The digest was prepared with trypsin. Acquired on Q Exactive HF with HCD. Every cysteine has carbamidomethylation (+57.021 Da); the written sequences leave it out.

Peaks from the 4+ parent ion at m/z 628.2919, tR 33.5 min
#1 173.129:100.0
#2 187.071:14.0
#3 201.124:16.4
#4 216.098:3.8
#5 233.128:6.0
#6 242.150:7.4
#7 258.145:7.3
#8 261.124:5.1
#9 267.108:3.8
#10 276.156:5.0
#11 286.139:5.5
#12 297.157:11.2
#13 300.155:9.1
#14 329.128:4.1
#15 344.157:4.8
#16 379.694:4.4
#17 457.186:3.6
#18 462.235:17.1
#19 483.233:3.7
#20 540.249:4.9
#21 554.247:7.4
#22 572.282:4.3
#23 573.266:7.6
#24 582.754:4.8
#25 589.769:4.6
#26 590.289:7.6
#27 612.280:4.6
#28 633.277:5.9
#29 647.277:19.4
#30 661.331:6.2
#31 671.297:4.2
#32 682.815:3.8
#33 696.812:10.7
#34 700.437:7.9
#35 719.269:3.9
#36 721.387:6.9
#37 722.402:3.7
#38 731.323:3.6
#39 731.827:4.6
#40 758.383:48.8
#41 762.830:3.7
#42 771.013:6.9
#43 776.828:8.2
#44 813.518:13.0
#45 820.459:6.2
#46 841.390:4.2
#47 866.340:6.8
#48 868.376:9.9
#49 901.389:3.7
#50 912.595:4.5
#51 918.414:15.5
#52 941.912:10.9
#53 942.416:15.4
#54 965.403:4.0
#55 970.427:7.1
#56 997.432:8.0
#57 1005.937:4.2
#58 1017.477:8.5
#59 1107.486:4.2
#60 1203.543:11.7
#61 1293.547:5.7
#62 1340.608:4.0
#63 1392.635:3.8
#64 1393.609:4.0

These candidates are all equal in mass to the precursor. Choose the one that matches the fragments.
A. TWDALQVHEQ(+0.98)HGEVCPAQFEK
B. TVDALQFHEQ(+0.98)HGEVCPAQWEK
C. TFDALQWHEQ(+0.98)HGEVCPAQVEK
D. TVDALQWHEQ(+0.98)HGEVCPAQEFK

TVDALQFHEQ(+0.98)HGEVCPAQWEK, choice B. The b and y ions that match come to 1 for A, 15 for B, 2 for C and 3 for D.

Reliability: highly likely
Annotated peaks:
mz,ion
173.129,a2
187.071,internal DA
201.124,b2
242.150,internal LQ
258.145,y2-H2O
267.108,internal HE
276.156,y2
286.139,internal VDA
297.157,internal PAQ
300.155,internal DAL
329.128,internal CPA
379.694,y6^2+
457.186,internal CPAQ
462.235,y3
483.233,internal PAQW
572.282,y4-H2O
573.266,y4-NH3
590.289,y4
612.280,internal PAQWE
661.331,y5
682.815,b12^2+
758.383,y6
868.376,y14^2+
901.389,y7-NH3
918.414,y7
941.912,y15^2+
942.416,y15^2+ 13C
997.432,y16-NH3^2+
1005.937,y16^2+
1017.477,y8
1203.543,y10
1340.608,y11